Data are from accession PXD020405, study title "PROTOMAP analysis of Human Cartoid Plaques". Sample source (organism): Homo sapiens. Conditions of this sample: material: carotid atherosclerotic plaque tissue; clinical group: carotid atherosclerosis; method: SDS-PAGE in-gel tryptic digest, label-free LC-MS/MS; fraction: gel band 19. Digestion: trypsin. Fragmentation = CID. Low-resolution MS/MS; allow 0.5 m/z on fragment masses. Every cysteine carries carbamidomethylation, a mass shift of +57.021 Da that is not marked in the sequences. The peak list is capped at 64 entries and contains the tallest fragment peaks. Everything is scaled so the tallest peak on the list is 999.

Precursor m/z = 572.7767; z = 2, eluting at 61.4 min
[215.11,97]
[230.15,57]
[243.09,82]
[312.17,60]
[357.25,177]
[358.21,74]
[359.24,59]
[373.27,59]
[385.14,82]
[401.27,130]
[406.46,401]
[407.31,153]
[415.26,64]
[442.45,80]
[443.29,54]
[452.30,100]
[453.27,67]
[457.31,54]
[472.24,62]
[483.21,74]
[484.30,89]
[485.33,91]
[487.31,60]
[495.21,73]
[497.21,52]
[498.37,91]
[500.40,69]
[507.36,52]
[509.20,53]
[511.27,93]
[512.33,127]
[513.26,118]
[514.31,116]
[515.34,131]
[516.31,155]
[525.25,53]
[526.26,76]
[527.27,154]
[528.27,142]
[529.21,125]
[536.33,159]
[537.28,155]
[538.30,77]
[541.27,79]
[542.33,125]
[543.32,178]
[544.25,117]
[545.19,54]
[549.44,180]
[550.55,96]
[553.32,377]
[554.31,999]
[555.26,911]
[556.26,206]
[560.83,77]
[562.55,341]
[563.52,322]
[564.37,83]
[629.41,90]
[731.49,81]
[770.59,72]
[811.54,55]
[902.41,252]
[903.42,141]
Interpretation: IESGELDPER
Confidence: 0.50
Assignments: 215.11 is a2, 243.09 is b2, 312.17 is b3-H2O, 401.27 is y3, 498.37 is y4-H2O or b5-H2O, 516.31 is y4 or b5, 629.41 is y5 or b6, 902.41 is y8, 903.42 is y8 iso1